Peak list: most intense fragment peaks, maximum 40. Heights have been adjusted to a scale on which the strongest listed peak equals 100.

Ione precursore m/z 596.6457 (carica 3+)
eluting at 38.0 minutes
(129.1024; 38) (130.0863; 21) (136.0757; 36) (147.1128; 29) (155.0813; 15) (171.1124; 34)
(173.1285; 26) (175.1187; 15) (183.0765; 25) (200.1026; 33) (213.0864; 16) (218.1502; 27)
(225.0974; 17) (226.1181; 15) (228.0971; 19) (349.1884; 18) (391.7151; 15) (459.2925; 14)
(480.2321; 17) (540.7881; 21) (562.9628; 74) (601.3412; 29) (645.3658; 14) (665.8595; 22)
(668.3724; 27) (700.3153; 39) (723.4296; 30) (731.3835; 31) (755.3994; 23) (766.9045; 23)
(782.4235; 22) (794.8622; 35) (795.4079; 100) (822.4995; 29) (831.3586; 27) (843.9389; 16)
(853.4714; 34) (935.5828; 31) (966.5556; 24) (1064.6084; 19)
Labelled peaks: y1 = 175.1187, y5 = 723.4296, y6 = 822.4995, y7 = 935.5828, y8 = 1064.6084, y9++ = 601.3412, y10++ = 665.8595, y11++ = 731.3835, y12++ = 766.9045, y13++ = 795.4079, y14++ = 843.9389, y14+++ = 562.9628, a2 = 171.1124, internal PGA = 226.1181
Likeliest peptide: TPGAMEHELVLH[Carbamidomethyl]QLR (70%)

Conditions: The material is from Mus musculus. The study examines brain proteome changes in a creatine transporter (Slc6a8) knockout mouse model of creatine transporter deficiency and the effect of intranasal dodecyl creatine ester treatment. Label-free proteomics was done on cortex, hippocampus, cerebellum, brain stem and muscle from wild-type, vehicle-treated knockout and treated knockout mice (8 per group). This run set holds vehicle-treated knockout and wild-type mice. Tissue proteins run briefly into an SDS-PAGE gel, single band excised, trypsin digested; label-free shotgun LC-MS/MS on a Q Exactive HF; Mascot search against mouse SwissProt. The proteins underwent trypsin digestion. The instrument was Q Exactive HF, and the fragmentation method was HCD.